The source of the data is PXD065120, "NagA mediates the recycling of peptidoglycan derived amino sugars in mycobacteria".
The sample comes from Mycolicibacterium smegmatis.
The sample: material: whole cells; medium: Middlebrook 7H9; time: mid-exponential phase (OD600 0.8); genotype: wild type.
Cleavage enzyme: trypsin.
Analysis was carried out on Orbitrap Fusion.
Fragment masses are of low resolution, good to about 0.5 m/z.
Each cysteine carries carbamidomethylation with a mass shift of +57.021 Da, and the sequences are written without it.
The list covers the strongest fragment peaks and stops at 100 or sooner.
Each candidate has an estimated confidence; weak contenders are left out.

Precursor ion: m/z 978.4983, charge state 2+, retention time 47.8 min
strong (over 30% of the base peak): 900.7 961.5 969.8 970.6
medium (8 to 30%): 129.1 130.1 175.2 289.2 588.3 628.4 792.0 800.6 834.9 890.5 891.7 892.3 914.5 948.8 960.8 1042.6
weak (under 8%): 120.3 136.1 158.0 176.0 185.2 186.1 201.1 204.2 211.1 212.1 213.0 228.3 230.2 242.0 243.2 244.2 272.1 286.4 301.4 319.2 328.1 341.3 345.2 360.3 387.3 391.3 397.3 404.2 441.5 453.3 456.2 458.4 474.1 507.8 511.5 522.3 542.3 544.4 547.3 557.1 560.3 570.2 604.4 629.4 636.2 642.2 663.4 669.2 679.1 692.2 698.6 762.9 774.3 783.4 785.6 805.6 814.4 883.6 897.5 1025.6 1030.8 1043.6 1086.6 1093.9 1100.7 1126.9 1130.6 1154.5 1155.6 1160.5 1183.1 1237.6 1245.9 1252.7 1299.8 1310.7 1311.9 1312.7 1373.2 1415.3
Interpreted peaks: [(175.2, "y1"), (289.2, "y2"), (404.2, "y3"), (560.3, "y4"), (914.5, "y8"), (1100.7, "y10"), (800.6, "y14^2"), (628.4, "b6"), (1042.6, "b10"), (1155.6, "b11"), (891.7, "b17^2"), (387.3, "y3-NH3"), (897.5, "y8-NH3"), (1310.7, "y12-H2O"), (1025.6, "b10-NH3"), (969.8, "parent-H2O^2"), (629.4, "b6 isotope"), (1043.6, "b10 isotope")]
Peptide candidates:
* VAADRDEVADILAGRDNR [0.99]
Mods: none; Molecular formula: C79H134N28O30; Calculated mass: 1954.9821 Da; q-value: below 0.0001; Protein: Phospho-2-dehydro-3-deoxyheptonate aldolase (MSMEI_2729, I7G0N8); Location: 43-60; Protein's organism: Mycolicibacterium smegmatis; Residues whose order the peaks leave open: V1-D4, R5-D6, E7-V8, A9-D10, L12-G14